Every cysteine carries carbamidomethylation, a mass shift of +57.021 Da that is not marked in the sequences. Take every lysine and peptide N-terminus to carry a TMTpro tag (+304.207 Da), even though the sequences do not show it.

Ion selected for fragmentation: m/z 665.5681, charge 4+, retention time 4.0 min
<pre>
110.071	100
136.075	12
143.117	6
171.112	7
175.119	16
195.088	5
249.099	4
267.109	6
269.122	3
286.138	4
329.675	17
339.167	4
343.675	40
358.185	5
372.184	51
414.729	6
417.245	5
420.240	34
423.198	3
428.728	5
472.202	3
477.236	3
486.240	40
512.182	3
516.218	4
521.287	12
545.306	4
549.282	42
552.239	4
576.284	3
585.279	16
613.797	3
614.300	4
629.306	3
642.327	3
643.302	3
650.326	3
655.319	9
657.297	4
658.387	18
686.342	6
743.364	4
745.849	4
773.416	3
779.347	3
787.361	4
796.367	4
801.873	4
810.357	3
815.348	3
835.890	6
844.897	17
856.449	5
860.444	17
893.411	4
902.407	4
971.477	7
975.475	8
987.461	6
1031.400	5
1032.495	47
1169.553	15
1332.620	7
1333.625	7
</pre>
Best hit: DEHGIDPTGTYHGDSDLQLER
Confidence: 99%
Close rivals: n/a
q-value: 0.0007
Observed mass: 2658.243 Da
Cleavage: one end was not made by the enzyme
Residues whose order the peaks leave open: T8-G9, L19-E20
Fragment annotation:
mz,ion
110.071,Imm-H
372.184,b4 2+
1032.495,y9
549.282,b2
486.240,b6 2+
343.675,b3 2+
420.240,b1
658.387,y5
844.897,y15 2+
860.444,y7
175.119,y1
585.279,y10 2+
521.287,a2
136.075,Imm-Y
655.319,b10-H2O 2+
975.475,y8
971.477,b6
1333.625,y11 isotope
1332.620,y11
171.112,internal-GI
987.461,y18 2+
686.342,b3
143.117,internal-GI-CO
267.109,internal-EH
835.890,y15-H2O 2+
417.245,y3
195.088,internal-HG
428.728,b5 2+
856.449,b5
902.407,y16 2+
545.306,y4
796.367,y14 2+
745.849,b11 2+
657.297,internal-PTGTYH
743.364,b4
787.361,y14-H2O 2+
249.099,internal-EH-H2O
286.138,internal-GID
614.300,b9 2+ isotope
893.411,y16-H2O 2+
576.284,b8-H2O 2+
773.416,y6
477.236,b6-H2O 2+
423.198,internal-HGID
613.797,b9 2+

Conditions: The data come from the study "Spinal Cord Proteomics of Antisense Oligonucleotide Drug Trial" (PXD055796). Source organism: Homo sapiens. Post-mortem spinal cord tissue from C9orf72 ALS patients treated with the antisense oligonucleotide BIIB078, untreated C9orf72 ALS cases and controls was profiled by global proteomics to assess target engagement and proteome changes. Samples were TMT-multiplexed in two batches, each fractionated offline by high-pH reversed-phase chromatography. Sample details: run type: fraction series; material: spinal cord tissue; extract: high-pH reversed-phase peptide fraction; fraction: 28. Protease: trypsin. Acquisition: HCD on Orbitrap Astral.